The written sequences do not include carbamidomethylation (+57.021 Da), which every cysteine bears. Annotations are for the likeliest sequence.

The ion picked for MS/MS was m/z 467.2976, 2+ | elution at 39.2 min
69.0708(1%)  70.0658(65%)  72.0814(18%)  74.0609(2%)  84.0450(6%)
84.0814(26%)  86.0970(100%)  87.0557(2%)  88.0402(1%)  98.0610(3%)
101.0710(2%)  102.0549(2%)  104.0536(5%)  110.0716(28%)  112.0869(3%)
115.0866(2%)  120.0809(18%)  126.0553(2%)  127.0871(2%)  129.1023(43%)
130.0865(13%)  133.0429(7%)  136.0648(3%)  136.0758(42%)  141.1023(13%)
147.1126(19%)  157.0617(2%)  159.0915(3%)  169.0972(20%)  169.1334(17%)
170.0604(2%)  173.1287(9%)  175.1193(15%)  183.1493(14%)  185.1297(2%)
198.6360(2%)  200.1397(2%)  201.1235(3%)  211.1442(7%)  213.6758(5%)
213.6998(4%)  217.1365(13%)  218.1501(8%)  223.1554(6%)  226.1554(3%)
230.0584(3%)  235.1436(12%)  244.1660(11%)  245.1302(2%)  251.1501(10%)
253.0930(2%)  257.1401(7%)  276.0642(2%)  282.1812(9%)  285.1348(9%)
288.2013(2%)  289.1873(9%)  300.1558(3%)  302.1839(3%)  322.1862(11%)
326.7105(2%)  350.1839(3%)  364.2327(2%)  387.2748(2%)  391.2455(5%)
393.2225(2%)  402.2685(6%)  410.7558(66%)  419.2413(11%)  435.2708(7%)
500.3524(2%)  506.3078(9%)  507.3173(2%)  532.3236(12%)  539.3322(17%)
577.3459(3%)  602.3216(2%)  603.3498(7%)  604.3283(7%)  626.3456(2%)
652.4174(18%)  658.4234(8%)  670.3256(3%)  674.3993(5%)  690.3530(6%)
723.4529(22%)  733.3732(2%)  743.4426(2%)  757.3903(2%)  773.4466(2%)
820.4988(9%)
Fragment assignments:
mz,ion
147.1126,y1 +K
218.1501,y2 +A
289.1873,y3 +A
402.2685,y4 +I
539.3322,y5 +H
652.4174,y6 +L
326.7105,y6++
723.4529,y7 +A
820.4988,y8 +P
410.7558,y8++
211.1442,b2 +LP
282.1812,b3 +A
532.3236,b5 +LH
129.1023,y1-H2O
130.0865,y1-NH3
200.1397,y2-H2O
201.1235,y2-NH3
183.1493,a2
141.1023,PA-CO internal
169.0972,PA internal
185.1297,AL internal
223.1554,LH-CO internal
251.1501,LH internal
322.1862,ALH internal
364.2327,LHI internal
393.2225,HIAA internal
419.2413,PALH internal
435.2708,ALHI internal
70.0658,imm. P
84.0814,imm. K-NH3
86.0970,imm. L/I
110.0716,imm. H
Assignment: LPALHIAAK
Reliability: 99%
Modified residues: none
Chemical formula: C44H76N12O10
Monoisotopic mass: 932.5807 Da
Explained intensity: 64%
Bond coverage: 8 of 8
Organism: Dreissena polymorpha
Precursor neutral mass: 932.581 Da
Stretches of unproven order: none

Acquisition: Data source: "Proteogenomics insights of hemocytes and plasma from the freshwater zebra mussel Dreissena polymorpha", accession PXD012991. Sample source (organism): Dreissena polymorpha. Proteins run briefly into SDS-PAGE, excised as a single band, trypsin digested; peptides analysed by LC-MS/MS on a Q Exactive HF. The proteins were cleaved with trypsin.